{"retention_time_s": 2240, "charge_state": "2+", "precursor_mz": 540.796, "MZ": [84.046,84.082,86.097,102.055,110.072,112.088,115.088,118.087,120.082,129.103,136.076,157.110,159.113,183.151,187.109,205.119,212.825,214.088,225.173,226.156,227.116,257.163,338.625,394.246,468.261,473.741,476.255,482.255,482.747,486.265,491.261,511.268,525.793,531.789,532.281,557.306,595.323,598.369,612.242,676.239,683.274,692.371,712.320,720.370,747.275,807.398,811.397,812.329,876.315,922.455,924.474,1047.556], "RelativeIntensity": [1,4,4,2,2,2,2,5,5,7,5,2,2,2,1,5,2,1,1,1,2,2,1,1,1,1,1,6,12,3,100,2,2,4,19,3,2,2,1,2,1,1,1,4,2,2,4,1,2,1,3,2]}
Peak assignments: 532.281 p-NH3++; 482.255 b8++; 118.087 y1; 136.076 imm(Y); 531.789 p-H2O++; 811.397 y7; 720.370 b6; 86.097 imm(L/I); 486.265 b4; 557.306 b5; 924.474 y8; 807.398 b7; 595.323 y5; 257.163 y2-NH3; 102.055 imm(E); 112.088 imm(R-NH3); 468.261 b4-H2O; 473.741 b8-NH3++; 692.371 a6
What it could be:
- RLSEAYSRV: almost certain
Monoisotopic mass: 1079.5724 Da; Share of listed intensity explained: 29%; Neutral mass: 1079.577 Da

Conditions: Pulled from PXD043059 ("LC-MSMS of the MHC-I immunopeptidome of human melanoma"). The sample under study is from Homo sapiens. Conditions of this sample: extract: MHC class I immunoprecipitated peptides. Enzyme: none (no digestion step). The measurements were made on orbitrap.